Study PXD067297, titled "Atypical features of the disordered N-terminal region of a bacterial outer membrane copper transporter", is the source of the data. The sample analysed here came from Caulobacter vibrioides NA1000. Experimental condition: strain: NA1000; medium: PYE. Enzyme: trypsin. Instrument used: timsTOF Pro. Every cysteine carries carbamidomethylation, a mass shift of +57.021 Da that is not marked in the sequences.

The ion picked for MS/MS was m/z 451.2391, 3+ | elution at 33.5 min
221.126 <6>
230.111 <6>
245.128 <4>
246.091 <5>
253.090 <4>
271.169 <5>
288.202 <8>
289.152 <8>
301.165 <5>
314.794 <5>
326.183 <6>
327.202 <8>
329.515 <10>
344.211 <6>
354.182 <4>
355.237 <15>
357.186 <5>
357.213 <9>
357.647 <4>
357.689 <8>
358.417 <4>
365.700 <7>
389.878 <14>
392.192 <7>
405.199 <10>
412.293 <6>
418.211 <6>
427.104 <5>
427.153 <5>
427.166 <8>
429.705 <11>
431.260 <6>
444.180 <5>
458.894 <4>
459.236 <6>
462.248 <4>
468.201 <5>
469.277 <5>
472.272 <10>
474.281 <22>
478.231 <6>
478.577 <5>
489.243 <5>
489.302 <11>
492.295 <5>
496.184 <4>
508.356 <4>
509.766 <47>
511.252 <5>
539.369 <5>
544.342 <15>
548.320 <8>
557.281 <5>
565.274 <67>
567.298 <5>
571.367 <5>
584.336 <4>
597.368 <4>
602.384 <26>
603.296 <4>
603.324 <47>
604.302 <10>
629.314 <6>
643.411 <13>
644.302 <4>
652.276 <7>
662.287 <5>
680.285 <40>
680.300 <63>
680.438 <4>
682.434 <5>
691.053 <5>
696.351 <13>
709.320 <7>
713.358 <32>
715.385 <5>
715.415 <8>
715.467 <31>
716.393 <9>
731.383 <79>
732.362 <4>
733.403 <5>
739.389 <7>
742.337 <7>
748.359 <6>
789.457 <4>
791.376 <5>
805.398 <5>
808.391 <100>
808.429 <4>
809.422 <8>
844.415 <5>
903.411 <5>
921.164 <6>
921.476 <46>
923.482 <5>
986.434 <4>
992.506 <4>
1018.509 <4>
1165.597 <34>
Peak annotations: {"808.391": "y6", "565.274": "y4", "680.300": "y5", "509.766": "y8++", "921.476": "y7", "1165.597": "y9", "357.213": "int(IKD)", "418.211": "y3", "459.236": "b8-NH3++", "662.287": "y5-H2O", "791.376": "y6-NH3"}
Top hit: SVFPIKDFNER, probability 0.99
Mass error: +1.7 ppm | Explained intensity: 33% | Cleavages seen: 7 of 10 | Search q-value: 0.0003 | Neutral mass: 1350.695 Da | Order not shown by the fragments: S1-V2, N9-R11